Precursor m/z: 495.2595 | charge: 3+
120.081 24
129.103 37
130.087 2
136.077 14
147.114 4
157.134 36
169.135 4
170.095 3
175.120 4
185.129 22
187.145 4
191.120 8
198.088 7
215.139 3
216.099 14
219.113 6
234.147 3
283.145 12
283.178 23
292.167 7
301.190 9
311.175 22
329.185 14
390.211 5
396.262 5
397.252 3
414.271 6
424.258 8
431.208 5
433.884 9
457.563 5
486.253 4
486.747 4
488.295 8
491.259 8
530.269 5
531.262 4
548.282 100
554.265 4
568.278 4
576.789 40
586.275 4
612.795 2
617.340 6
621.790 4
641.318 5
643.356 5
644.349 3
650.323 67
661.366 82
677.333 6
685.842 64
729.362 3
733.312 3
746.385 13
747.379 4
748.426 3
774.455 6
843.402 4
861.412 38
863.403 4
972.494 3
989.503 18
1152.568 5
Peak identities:
* 120.081 = immonium F
* 129.103 = y1-H2O
* 130.087 = y1-NH3
* 136.077 = immonium Y
* 147.114 = y1
* 157.134 = a2
* 185.129 = b2
* 191.120 = internal AF-CO
* 219.113 = internal AF
* 292.167 = internal YK
* 431.208 = y7 2+
* 433.884 = y10 3+
* 457.563 = y11 3+
* 486.253 = y8-H2O 2+
* 486.747 = y8-NH3 2+
* 488.295 = y4
* 554.265 = internal FYKD
* 568.278 = y9-NH3 2+
* 576.789 = y9 2+
* 617.340 = y5
* 641.318 = y10-H2O 2+
* 650.323 = y10 2+
* 677.333 = y11-NH3 2+
* 685.842 = y11 2+
* 729.362 = y6-NH3
* 746.385 = y6
* 843.402 = y7-H2O
* 861.412 = y7
* 989.503 = y8
* 1152.568 = y9
Proposed peptide: LAFYKDEENRAK - 99%
Mods: none
Calculated monoisotopic mass: 1482.7467 Da
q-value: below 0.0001
From protein: Cytochrome-c3 hydrogenase, gamma subunit (DEACI_2508, A0A8S0WPS0)
Protein's organism: Acididesulfobacillus acetoxydans
Likely also present: GGTILGTTNR, charge 2, m/z 495.27; its peaks: y1 175.120, b3 216.099, b4 329.185, y3 390.211, y4 491.259, y5 548.282, y6 661.366, y7 774.455

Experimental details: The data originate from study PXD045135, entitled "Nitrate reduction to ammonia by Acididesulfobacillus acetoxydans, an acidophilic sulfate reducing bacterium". Species sampled: Acididesulfobacillus acetoxydans. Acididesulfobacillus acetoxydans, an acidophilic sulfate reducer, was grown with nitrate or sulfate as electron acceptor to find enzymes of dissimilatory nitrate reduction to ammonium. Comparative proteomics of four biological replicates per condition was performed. Sample conditions: strain: DSM 29876; material: cells; medium: anoxic basal medium with glycerol and yeast extract; time: mid-exponential phase; treatment: nitrate as electron acceptor (20 mM nitrate). Protein digestion was performed with trypsin. Instrument: Orbitrap Exploris 480 (fragmentation by HCD).